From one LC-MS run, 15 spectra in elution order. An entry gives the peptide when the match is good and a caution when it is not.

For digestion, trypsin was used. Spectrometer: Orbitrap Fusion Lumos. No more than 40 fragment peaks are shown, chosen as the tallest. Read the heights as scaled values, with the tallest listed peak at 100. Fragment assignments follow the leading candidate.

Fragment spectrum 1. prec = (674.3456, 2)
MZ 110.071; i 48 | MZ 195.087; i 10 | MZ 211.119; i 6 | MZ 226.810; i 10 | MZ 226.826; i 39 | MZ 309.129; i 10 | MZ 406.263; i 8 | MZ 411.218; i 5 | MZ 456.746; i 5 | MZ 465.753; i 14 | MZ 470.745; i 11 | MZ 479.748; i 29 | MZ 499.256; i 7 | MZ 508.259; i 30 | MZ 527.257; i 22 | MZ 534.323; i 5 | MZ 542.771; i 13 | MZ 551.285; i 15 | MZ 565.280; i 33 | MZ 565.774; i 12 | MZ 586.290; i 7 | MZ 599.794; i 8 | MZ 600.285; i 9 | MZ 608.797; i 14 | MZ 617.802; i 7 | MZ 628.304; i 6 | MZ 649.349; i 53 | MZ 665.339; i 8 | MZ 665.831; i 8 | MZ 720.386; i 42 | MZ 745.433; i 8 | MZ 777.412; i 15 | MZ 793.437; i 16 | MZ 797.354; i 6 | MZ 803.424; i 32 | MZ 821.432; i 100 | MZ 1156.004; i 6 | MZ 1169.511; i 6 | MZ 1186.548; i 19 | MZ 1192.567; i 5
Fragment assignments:
527.257 → y5
628.304 → y6
406.263 → b1
534.323 → b2
649.349 → b3
720.386 → b4
821.432 → b5
479.748 → b6^2
508.259 → b7^2
565.280 → b8^2
608.797 → b9^2
803.424 → b5-18
470.745 → b6-18^2
499.256 → b7-18^2
599.794 → b9-18^2
600.285 → b9-17^2
793.437 → a5
665.339 → prec-18^2
665.831 → prec-17^2
195.087 → internal-HG
309.129 → internal-HGN
110.071 → immonium H
Assignment: [TMTpro]-TQDATHGNSL
ID confidence: 0.99

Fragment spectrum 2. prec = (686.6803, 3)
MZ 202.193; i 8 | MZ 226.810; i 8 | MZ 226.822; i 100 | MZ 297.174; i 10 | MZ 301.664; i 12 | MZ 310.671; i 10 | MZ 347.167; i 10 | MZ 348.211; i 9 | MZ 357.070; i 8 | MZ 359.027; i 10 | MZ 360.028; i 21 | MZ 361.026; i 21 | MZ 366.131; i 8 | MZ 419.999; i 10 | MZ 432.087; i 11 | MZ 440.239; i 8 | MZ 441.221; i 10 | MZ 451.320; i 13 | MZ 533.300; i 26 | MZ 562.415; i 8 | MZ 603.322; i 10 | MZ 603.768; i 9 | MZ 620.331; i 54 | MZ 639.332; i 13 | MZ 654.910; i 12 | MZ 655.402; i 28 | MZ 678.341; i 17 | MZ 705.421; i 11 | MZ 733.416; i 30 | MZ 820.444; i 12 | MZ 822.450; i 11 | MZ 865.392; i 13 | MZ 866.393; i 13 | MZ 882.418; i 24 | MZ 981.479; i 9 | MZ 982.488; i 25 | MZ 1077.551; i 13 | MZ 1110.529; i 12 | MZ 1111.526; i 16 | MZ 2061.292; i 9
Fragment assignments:
440.239 → y3
639.332 → y5
882.418 → y7
981.479 → y8
1110.529 → y9
533.300 → b2
620.331 → b3
733.416 → b4
820.444 → b5
1077.551 → b7
865.392 → y7-17
705.421 → a4
866.393 → y7-17 M+1
1111.526 → y9 M+1
Assignment: [TMTpro]-NNSLSQEVQN[Deamidated]AQHQR
ID confidence: 0.85
Other contenders: [TMTpro]-NNSLSQEVQ[Deamidated]NAQHQR - 0.10
The fragments leave the site open.

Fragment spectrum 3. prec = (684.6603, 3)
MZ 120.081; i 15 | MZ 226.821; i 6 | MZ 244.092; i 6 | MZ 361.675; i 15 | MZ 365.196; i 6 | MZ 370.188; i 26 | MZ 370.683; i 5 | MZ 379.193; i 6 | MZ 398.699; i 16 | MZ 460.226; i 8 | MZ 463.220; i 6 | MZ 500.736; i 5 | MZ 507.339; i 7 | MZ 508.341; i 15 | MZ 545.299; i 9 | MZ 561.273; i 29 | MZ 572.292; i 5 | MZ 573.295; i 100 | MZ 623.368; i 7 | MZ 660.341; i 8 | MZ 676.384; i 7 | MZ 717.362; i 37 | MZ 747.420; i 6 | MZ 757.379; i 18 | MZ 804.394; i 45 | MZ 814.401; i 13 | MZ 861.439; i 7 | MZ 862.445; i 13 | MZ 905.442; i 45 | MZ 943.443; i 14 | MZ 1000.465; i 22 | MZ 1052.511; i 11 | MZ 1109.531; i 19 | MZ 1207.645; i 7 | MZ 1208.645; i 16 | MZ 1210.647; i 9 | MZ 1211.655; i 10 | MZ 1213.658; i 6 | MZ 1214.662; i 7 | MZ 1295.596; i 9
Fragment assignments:
460.226 → y4
561.273 → y5
660.341 → y6
717.362 → y7
804.394 → y8
905.442 → y9
1052.511 → y10
1109.531 → y11
1295.596 → y13
573.295 → b3
757.379 → b5
814.401 → b6
943.443 → b7
1000.465 → b8
545.299 → a3
244.092 → internal-GEG
120.081 → immonium F
Assignment: [TMTpro]-NGN[Ammonia-loss]PSGEGFTSGVTNNGR
ID confidence: 0.35
Other contenders: [TMTpro]-N[Ammonia-loss]GNPSGEGFTSGVTNNGR - 0.35
The fragments leave the site open.

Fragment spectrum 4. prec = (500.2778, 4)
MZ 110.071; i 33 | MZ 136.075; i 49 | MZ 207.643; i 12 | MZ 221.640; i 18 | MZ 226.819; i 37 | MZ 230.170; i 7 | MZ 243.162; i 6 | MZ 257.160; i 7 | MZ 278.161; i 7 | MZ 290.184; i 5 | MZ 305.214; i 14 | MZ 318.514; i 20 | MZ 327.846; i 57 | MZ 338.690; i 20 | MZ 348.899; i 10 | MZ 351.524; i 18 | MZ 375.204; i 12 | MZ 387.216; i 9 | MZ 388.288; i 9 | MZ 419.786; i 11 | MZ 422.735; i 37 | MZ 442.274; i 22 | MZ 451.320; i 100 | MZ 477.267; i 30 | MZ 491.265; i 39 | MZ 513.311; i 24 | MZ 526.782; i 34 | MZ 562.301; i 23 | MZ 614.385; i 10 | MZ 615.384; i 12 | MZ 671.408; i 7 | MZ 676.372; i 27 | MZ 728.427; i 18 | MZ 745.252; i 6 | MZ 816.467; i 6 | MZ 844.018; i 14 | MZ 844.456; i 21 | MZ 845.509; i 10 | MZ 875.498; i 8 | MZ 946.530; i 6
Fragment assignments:
451.320 → y1
614.385 → y2
671.408 → y3
728.427 → y4
875.498 → y5
946.530 → y6
442.274 → b1
221.640 → b1^2
513.311 → b2
257.160 → b2^2
676.372 → b3
338.690 → b3^2
387.216 → b4^2
844.456 → b5
422.735 → b5^2
491.265 → b6^2
327.846 → b6^3
526.782 → b7^2
351.524 → b7^3
562.301 → b8^2
375.204 → b8^3
816.467 → a5
110.071 → immonium H
136.075 → immonium Y
305.214 → cleaved tag
Assignment: [TMTpro]-HAYPAHAAFGGYK[TMTpro]
ID confidence: 0.99

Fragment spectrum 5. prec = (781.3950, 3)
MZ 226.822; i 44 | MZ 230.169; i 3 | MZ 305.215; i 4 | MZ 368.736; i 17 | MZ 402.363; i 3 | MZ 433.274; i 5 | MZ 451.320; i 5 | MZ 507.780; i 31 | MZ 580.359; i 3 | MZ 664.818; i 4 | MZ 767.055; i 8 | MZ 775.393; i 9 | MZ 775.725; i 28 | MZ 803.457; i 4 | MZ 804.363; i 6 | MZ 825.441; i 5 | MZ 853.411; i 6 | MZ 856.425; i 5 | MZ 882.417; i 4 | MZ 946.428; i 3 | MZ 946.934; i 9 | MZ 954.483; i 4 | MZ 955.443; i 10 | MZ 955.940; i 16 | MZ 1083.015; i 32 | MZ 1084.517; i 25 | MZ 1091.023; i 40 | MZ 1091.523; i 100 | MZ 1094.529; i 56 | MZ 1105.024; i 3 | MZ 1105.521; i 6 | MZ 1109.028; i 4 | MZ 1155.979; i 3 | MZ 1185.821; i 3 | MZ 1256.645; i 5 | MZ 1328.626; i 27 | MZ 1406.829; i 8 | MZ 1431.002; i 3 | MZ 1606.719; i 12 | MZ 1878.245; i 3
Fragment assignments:
451.320 → y1
580.359 → y2
368.736 → y3^2
507.780 → y5^2
433.274 → b1
825.441 → b4
954.483 → b5
1328.626 → b9
1606.719 → b11
946.428 → b13^2
882.417 → y12-18^2
946.934 → y13-17^2
775.393 → prec-18^3
775.725 → prec-17^3
305.215 → cleaved tag
Assignment: [TMTpro]-QQIEEATSDYDREK[TMTpro] and a sodium ion in place of a proton (+21.982 Da), position not fixed by the fragments
ID confidence: 0.90

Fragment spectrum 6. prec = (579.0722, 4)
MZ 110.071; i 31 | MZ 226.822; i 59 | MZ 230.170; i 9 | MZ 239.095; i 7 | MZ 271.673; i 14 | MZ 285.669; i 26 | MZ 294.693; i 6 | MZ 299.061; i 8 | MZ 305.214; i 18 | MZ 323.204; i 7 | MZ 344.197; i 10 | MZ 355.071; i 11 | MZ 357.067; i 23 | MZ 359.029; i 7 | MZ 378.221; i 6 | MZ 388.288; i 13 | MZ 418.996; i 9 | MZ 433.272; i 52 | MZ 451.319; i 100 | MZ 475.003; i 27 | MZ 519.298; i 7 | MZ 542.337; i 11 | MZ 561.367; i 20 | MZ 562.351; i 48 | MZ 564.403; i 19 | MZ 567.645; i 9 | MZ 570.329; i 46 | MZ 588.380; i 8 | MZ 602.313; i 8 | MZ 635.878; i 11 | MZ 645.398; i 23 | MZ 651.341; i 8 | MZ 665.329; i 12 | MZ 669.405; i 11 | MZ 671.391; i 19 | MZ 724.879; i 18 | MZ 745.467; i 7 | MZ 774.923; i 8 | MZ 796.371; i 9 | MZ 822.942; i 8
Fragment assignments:
451.319 → y1
588.380 → y2
294.693 → y2^2
645.398 → y3
323.204 → y3^2
651.341 → y9^2
724.879 → y10^2
822.942 → y12^2
433.272 → b1
570.329 → b2
285.669 → b2^2
669.405 → b3
542.337 → a2
344.197 → internal-PVF
110.071 → immonium H
305.214 → cleaved tag
Assignment: [TMTpro]-QHVPVFVT[Dehydrated]DEMVGHK[TMTpro]
ID confidence: 0.35
Other contenders: [TMTpro]-QHVPVFVTD[Dehydrated]EMVGHK[TMTpro] - 0.35; [TMTpro]-QHVPVFVTDE[Dehydrated]MVGHK[TMTpro] - 0.15
The fragments leave the site open.

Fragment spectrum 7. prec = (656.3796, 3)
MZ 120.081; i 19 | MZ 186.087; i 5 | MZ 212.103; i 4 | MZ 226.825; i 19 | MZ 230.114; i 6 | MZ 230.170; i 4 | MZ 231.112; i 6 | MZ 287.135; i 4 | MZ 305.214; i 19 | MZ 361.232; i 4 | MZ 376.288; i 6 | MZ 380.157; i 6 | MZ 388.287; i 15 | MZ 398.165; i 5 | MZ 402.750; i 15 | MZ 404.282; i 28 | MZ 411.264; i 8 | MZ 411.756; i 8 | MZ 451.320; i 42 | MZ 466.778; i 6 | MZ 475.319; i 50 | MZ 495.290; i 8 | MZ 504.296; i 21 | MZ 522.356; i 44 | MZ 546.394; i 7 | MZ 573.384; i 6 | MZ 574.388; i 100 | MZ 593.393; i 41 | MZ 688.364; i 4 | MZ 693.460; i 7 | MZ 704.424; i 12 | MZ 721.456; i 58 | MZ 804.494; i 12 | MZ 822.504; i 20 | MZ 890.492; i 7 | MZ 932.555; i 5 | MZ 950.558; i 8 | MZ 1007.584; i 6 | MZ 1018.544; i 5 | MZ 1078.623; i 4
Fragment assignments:
451.320 → y1
522.356 → y2
593.393 → y3
704.424 → y4
404.282 → b1
475.319 → b2
574.388 → b3
721.456 → b4
822.504 → b5
950.558 → b6
1007.584 → b7
1078.623 → b8
688.364 → y11-18^2
804.494 → b5-18
932.555 → b6-18
376.288 → a1
546.394 → a3
693.460 → a4
186.087 → internal-QG
212.103 → internal-TQ-18
230.114 → internal-TQ
287.135 → internal-TQG
120.081 → immonium F
305.214 → cleaved tag
Assignment: [TMTpro]-VAVFTQGANAE[Dehydrated]AAK[TMTpro]
ID confidence: 0.85

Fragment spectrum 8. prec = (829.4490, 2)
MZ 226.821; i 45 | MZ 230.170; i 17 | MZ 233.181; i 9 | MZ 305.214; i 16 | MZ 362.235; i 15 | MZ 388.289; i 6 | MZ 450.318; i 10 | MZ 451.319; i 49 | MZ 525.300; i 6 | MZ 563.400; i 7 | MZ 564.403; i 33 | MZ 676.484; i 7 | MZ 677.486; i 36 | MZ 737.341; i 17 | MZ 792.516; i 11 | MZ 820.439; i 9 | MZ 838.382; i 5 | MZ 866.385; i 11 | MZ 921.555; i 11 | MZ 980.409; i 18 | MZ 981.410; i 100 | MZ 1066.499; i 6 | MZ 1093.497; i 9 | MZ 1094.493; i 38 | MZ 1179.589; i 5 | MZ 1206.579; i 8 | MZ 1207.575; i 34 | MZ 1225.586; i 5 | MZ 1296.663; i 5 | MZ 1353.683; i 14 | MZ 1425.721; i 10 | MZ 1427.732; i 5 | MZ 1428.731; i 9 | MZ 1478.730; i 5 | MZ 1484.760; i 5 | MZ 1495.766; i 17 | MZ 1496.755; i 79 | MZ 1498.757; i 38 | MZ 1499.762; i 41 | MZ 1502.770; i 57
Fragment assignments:
451.319 → y1
564.403 → y2
677.486 → y3
792.516 → y4
921.555 → y5
1296.663 → y8
362.235 → b1
525.300 → b2
737.341 → b4
866.385 → b5
981.410 → b6
1094.493 → b7
1207.575 → b8
1066.499 → a7
1179.589 → a8
820.439 → prec-18^2
305.214 → cleaved tag
Assignment: [TMTpro]-GYD[Dehydrated]DEDILK[TMTpro]
ID confidence: 0.45
Other contenders: [TMTpro]-GYDD[Dehydrated]EDILK[TMTpro] - 0.45
The fragments leave the site open.

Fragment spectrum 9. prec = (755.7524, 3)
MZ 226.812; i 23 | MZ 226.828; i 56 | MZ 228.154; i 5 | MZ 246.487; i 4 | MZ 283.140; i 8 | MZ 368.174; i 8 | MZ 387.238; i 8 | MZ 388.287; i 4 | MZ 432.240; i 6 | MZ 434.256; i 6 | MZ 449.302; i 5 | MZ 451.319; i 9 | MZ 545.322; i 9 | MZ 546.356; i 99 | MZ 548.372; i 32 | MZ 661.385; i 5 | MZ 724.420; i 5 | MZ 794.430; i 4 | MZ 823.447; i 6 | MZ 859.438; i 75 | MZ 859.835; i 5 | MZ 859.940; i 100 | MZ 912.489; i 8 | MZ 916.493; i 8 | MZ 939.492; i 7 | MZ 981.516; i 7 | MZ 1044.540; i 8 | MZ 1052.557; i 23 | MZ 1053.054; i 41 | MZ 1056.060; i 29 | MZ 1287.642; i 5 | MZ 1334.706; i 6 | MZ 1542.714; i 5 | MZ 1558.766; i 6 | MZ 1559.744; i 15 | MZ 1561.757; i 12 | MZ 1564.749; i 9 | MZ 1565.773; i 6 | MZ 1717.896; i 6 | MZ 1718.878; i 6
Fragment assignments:
451.319 → y1
548.372 → y2
939.492 → y5
1334.706 → y9
916.493 → y13^2
434.256 → b1
859.438 → b12^2
283.140 → internal-PGQ
859.940 → b12^2 M+1
Assignment: [TMTpro]-EIPMRPGQLFM[Oxidation]D[Dehydrated]PK[TMTpro]
ID confidence: 0.85

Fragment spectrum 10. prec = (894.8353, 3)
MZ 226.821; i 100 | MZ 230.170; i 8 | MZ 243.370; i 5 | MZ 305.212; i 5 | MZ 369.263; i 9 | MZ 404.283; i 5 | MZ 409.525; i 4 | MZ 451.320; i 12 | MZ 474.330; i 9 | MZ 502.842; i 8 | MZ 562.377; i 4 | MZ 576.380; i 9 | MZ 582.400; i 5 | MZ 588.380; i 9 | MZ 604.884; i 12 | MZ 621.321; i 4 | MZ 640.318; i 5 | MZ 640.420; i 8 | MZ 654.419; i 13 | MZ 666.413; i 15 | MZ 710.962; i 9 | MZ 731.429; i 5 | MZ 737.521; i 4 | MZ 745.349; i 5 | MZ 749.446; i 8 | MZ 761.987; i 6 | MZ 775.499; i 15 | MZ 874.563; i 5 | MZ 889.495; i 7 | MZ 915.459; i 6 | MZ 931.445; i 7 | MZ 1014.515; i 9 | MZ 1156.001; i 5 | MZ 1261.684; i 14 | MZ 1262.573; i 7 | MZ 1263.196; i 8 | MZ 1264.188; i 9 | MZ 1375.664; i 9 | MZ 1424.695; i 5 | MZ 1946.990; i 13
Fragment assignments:
931.445 → y8
1262.573 → y11
1375.664 → y12
737.521 → b1
369.263 → b1^2
474.330 → b3^2
502.842 → b4^2
576.380 → b5^2
604.884 → b6^2
654.419 → b7^2
710.962 → b8^2
305.212 → cleaved tag
Assignment: [TMTpro]-K[TMTpro]PIGFGVLTTEN[Deamidated]EEQALAR
ID confidence: 0.40
Other contenders: [TMTpro]-K[TMTpro]PIGFGVLTTENEEQ[Deamidated]ALAR - 0.40
The fragments leave the site open.

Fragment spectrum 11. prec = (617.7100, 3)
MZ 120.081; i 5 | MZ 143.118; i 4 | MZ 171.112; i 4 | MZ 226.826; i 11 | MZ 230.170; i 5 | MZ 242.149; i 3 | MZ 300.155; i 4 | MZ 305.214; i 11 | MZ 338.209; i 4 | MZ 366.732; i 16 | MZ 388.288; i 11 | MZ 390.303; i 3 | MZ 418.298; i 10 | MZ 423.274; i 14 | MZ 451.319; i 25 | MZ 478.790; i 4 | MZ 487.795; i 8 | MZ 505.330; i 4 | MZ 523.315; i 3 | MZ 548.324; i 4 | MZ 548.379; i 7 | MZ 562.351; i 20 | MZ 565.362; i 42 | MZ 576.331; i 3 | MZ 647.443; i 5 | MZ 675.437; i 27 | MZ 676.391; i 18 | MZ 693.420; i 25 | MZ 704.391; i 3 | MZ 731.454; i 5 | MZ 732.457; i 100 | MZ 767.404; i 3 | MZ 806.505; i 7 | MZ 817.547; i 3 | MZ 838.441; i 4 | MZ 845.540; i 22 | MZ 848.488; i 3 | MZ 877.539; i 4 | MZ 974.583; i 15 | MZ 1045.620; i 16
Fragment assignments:
451.319 → y1
565.362 → y2
693.420 → y3
806.505 → y4
877.539 → y5
418.298 → b1
505.330 → b2
562.351 → b3
675.437 → b4
732.457 → b5
845.540 → b6
974.583 → b7
1045.620 → b8
676.391 → y3-17
390.303 → a1
647.443 → a4
817.547 → a6
143.118 → internal-GI-28
171.112 → internal-GI
242.149 → internal-LQ
300.155 → internal-GIE
305.214 → cleaved tag
Assignment: [TMTpro]-ISGIGIEALQNK[TMTpro]
ID confidence: 0.99

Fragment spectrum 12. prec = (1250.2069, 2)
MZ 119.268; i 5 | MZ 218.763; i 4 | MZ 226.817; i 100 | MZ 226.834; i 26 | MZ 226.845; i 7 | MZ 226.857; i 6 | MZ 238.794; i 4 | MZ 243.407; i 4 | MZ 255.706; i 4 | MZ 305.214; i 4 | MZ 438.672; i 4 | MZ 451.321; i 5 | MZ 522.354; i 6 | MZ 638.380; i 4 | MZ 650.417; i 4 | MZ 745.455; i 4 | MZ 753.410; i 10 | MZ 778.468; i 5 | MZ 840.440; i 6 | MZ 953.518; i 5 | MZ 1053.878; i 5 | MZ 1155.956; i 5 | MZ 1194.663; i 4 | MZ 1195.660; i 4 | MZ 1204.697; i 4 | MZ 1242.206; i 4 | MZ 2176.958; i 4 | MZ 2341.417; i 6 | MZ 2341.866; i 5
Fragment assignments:
451.321 → y1
522.354 → y2
650.417 → y3
778.468 → y4
1204.697 → y9
638.380 → b3
753.410 → b4
840.440 → b5
953.518 → b6
1194.663 → b9
305.214 → cleaved tag
1195.660 → b9 M+1
Assignment: [TMTpro]-GYIN[Deamidated]SLGALTGGQALQQAK[TMTpro]
ID confidence: 0.99

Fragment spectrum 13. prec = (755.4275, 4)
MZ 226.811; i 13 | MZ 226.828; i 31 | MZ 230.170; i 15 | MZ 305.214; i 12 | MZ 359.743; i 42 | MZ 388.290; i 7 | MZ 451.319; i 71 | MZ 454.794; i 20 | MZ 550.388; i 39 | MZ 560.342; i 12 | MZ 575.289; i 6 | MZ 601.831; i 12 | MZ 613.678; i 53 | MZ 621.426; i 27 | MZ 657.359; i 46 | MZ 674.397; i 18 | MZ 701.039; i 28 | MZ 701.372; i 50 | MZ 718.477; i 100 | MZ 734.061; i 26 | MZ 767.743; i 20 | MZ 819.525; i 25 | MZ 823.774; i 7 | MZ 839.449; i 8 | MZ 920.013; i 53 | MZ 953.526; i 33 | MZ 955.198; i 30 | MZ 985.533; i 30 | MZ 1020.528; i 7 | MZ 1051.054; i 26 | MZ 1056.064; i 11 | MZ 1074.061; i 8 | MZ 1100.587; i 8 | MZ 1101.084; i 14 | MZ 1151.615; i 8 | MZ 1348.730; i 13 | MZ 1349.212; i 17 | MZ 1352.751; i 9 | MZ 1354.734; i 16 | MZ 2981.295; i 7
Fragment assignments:
451.319 → y1
550.388 → y2
621.426 → y3
718.477 → y4
359.743 → y4^2
819.525 → y5
1056.064 → y16^2
454.794 → b3^2
560.342 → b5^2
674.397 → b7^2
920.013 → b11^2
985.533 → b12^2
1051.054 → b13^2
1100.587 → b14^2
305.214 → cleaved tag
1101.084 → b14^2 M+1
Assignment: [TMTpro]-GNK[TMTpro]PNVELIQDMMVTPAVK[TMTpro] with a sodium ion in place of a proton (+21.982 Da) (unlocalised)
ID confidence: 0.90

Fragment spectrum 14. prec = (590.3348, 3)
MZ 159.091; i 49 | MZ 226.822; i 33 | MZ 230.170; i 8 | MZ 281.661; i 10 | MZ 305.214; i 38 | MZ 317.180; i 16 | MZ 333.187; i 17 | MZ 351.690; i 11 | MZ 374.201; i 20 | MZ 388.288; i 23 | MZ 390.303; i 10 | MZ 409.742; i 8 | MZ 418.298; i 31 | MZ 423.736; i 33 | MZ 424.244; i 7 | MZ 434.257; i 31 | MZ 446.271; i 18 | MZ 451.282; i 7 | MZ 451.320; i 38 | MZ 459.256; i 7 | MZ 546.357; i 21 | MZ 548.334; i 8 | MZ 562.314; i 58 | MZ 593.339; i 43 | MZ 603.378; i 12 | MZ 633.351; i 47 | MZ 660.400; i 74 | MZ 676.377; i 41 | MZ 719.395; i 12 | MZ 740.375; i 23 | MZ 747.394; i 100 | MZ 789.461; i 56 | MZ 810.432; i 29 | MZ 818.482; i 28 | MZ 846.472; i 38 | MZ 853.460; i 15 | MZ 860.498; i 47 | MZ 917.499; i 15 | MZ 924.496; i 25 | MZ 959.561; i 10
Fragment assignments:
451.320 → y1
548.334 → y2
810.432 → y4
418.298 → b1
546.357 → b2
603.378 → b3
660.400 → b4
846.472 → b5
959.561 → b6
390.303 → a1
818.482 → a5
159.091 → immonium W
305.214 → cleaved tag
Assignment: [TMTpro]-IQGGWLDFD[Dehydrated]K[TMTpro]
ID confidence: 0.75
Other contenders: [TMTpro]-IQGGWLD[Dehydrated]FDK[TMTpro] - 0.15
The fragments leave the site open.

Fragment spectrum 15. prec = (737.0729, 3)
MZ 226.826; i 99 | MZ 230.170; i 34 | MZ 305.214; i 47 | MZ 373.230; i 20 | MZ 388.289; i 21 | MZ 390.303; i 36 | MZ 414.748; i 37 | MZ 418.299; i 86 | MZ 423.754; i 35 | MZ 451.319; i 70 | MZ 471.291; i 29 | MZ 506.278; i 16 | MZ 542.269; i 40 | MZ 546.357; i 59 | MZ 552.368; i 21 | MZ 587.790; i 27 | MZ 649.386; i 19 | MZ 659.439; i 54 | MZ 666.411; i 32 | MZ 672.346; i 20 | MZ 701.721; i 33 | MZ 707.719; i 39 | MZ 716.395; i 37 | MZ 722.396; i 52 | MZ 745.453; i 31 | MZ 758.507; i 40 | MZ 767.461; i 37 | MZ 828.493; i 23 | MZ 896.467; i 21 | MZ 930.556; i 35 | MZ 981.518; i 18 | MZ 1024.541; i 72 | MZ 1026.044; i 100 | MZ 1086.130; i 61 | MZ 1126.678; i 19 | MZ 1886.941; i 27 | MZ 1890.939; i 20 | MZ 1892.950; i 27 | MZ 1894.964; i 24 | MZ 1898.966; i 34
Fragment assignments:
451.319 → y1
552.368 → y2
666.411 → y3
767.461 → y4
1126.678 → y7
896.467 → y13^2
418.299 → b1
546.357 → b2
659.439 → b3
758.507 → b4
930.556 → b6
649.386 → y3-17
390.303 → a1
305.214 → cleaved tag
Assignment: [TMTpro]-IQLVGDDLFVTNTK[TMTpro] + a calcium ion in place of two protons (+37.947 Da) (site open)
ID confidence: 0.90